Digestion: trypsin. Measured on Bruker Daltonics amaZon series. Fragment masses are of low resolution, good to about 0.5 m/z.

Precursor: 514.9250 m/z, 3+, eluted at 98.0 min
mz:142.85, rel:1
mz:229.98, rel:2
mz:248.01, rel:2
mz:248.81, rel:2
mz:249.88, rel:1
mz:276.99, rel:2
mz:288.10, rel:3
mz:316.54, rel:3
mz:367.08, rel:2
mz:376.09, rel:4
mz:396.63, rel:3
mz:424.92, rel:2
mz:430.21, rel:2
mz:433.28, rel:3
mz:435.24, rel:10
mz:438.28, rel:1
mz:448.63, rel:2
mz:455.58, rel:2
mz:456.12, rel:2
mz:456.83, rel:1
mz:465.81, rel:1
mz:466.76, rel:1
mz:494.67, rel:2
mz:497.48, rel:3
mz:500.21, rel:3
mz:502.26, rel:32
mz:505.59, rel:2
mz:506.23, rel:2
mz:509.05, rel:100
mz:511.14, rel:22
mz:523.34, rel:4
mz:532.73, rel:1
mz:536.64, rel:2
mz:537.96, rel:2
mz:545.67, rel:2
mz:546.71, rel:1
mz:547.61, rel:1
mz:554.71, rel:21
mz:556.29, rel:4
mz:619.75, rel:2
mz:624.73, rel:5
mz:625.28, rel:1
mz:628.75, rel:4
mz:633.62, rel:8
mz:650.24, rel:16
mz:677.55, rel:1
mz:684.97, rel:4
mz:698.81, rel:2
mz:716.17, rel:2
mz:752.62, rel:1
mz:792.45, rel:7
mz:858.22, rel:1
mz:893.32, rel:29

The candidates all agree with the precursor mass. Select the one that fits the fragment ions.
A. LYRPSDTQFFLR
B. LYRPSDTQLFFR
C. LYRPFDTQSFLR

Choose C, LYRPFDTQSFLR. Matched b and y fragment ions: 9 for A, 6 for B and 15 for C.

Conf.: 99%
Marked peaks: 509.05 -> precursor-H2O^3, 502.26 -> b8-H2O^2 or a4, 893.32 -> b7, 511.14 -> b8^2, 554.71 -> b9^2, 650.24 -> y5, 435.24 -> y3, 633.62 -> y10^2, 792.45 -> b6, 624.73 -> y10-H2O^2, 684.97 -> b11^2, 376.09 -> y6^2, 288.10 -> y2, 433.28 -> b3, 396.63 -> b6^2, 545.67 -> b9-H2O^2